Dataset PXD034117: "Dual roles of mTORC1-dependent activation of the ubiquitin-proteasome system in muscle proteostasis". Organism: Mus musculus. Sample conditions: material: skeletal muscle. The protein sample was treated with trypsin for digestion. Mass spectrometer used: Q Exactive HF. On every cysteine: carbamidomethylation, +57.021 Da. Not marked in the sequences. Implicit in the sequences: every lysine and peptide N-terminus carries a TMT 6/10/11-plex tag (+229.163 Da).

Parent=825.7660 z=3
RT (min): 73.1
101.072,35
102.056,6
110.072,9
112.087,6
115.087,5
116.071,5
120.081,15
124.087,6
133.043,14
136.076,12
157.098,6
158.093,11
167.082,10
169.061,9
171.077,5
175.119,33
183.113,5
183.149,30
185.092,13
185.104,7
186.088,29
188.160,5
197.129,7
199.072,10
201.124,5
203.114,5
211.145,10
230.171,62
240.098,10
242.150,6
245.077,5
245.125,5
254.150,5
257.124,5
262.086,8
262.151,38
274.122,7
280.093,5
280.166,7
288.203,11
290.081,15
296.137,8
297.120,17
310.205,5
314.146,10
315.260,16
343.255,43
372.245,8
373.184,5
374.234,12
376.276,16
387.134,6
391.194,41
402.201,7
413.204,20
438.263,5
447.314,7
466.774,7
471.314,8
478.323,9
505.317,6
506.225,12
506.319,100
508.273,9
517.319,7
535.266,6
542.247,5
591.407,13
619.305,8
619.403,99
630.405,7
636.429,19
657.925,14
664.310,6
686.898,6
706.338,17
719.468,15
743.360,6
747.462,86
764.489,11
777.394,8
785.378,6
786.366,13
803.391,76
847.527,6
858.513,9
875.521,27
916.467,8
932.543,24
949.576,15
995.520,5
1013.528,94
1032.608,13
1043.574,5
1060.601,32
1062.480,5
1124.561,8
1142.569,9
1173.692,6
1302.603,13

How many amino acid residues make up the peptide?
Number of residues: 19.

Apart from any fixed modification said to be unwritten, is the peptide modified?
No, there is none to report.

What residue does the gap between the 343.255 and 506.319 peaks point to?
Here the gap is 163.064, a match for tyrosine (Y) with its residue mass of 163.063.

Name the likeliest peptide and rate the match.
LYLQQGQLCEPLPSLDESR
Estimated probability: 99%

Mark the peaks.
175.119 (y1), 262.151 (y2), 391.194 (y3), 506.225 (y4), 619.305 (y5), 706.338 (y6), 803.391 (y7), 402.201 (y7^2), 916.467 (y8), 1013.528 (y9), 1142.569 (y10), 1302.603 (y11), 343.255 (b1), 506.319 (b2), 619.403 (b3), 747.462 (b4), 875.521 (b5), 932.543 (b6), 1060.601 (b7), 1173.692 (b8), 158.093 (y1-NH3), 245.125 (y2-NH3), 373.184 (y3-H2O), 785.378 (y7-H2O), 786.366 (y7-NH3), 995.520 (y9-H2O), 1124.561 (y10-H2O), 1043.574 (b7-NH3), 315.260 (a1), 478.323 (a2), 591.407 (a3), 719.468 (a4), 847.527 (a5), 1032.608 (a7), 157.098 (PS-CO internal), 167.082 (PS-H2O internal), 183.113 (SL-H2O internal), 183.149 (PL-CO internal), 185.092 (PS internal), 186.088 (QG internal), 201.124 (SL internal), 211.145 (PL internal), 242.150 (LQ internal), 245.077 (DE internal), 257.124 (QQ internal), 262.086 (CE-CO internal), 274.122 (LC internal), 290.081 (CE internal), 314.146 (QQG internal), 387.134 (CEP internal), 413.204 (PSLD internal), 542.247 (PSLDE internal), 101.072 (Imm-Q), 102.056 (Imm-E), 112.087 (Imm-R-NH3), 133.043 (Imm-C(cam)), 136.076 (Imm-Y), 230.171 (whole tag)

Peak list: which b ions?
b1, b2, b3, b4, b5, b6, b7 and b8.

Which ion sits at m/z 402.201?
m/z 402.201 is y7^2: the last 7 residues (PSLDESR), charge 2+.

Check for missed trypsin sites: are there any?
None present.